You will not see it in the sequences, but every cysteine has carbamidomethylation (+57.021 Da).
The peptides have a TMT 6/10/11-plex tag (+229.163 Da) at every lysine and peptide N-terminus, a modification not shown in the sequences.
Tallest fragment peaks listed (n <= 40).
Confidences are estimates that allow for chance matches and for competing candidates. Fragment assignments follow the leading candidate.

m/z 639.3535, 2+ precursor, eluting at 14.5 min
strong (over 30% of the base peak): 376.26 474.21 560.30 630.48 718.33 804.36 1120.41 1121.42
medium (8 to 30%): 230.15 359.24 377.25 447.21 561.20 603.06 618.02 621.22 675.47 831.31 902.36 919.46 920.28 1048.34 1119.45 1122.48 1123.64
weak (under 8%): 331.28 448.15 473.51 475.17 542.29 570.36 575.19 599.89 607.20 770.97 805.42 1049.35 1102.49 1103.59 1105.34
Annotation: y1 +K 376.26, y2 +A 447.21, y3 +I 560.30, y4 +D 675.47, y5 +E 804.36, y6 +D 919.46, b1 +E 359.24, b2 +D 474.21, b3 +E 603.06, b4 +D 718.33, b5 +I 831.31, b6 +A 902.36, y3-H2O 542.29, a1 331.28, a3 575.19, precursor-H2O²⁺ 630.48, y1+i 377.25, y2+i 448.15, b2+i 475.17, y3+i 561.20, y5+i 805.42, y6+i 920.28
Top hit: EDEDIAK (confidence 0.99)
Modified residues: only the fixed ones; Molecular formula: C49[13C]8H94N10[15N]2O20; Calculated mass: 1276.6916 Da; Precursor mass error: +0.6 ppm; Matched intensity: 67%; Cleavages seen: 6 of 6; Observed mass: 1276.692 Da; Residues the ladder does not order: none

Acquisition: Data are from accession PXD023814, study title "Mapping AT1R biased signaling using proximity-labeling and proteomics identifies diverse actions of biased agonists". Sample from Homo sapiens. Recorded for this sample: material: cells (streptavidin-enriched proximity-labeled proteins); genotype: doxycycline-inducible AT1R-APEX overexpression; extract: biotin-streptavidin enrichment; method: TMT multiplexed labeling, Orbitrap. Protease for the digest: trypsin. Fragmentation was done with CID. Expect fragment mass errors of up to 0.5 m/z.